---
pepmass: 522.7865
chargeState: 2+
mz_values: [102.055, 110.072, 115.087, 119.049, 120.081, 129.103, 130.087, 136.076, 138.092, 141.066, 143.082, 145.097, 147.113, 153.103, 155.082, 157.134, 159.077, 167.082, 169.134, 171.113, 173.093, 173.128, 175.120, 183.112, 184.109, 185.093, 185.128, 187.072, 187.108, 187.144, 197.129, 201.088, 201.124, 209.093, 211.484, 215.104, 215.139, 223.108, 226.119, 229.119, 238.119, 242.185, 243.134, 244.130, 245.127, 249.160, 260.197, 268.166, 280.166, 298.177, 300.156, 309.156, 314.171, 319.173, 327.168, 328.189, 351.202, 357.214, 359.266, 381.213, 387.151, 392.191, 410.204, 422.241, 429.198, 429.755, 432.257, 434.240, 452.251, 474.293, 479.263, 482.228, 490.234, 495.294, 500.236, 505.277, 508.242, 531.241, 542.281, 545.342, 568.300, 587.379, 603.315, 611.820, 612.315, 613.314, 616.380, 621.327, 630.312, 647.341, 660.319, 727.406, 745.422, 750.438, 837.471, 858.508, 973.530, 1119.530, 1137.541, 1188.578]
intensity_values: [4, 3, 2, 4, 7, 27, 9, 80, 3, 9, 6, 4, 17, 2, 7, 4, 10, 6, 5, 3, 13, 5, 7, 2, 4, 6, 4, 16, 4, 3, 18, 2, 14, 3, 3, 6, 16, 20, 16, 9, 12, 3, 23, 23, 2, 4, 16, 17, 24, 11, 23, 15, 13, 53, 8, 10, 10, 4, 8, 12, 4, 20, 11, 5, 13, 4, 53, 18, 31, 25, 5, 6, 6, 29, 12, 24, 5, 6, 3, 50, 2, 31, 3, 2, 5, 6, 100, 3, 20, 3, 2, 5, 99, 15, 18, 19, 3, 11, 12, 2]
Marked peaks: y6 at 616.380; y7 at 745.422; y4 at 432.257; y3 at 319.173; y5 at 545.342; b3 at 300.156; y8 at 858.508; b2 at 187.072; b4 at 429.198; internal-IEA at 314.171; b5 at 500.236; a2 at 159.077; y1 at 175.120; b5-18 at 482.228; b6 at 613.314; y7-18 at 727.406; y8(2+) at 429.755; imm. E at 102.055; y9 at 973.530; y2-17 at 245.127
Proposed peptide: ADIEALLGSR
Certainty: near certain, 99%
Calculated monoisotopic mass: 1043.5611 Da
Share of listed intensity explained: 37%
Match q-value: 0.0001
Protein's organism: Bacillus subtilis
Observed mass: 1043.558 Da
Stretches of unproven order: G8-S9

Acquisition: The sample was taken from Bacillus subtilis subsp. subtilis str. 168. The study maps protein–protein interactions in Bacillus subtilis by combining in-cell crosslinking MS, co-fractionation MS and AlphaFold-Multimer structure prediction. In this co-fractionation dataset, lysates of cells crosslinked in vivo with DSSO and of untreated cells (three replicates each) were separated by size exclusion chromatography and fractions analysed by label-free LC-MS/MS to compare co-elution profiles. The sample: strain: 168. The digestion used trypsin. Instrument of acquisition: Q Exactive.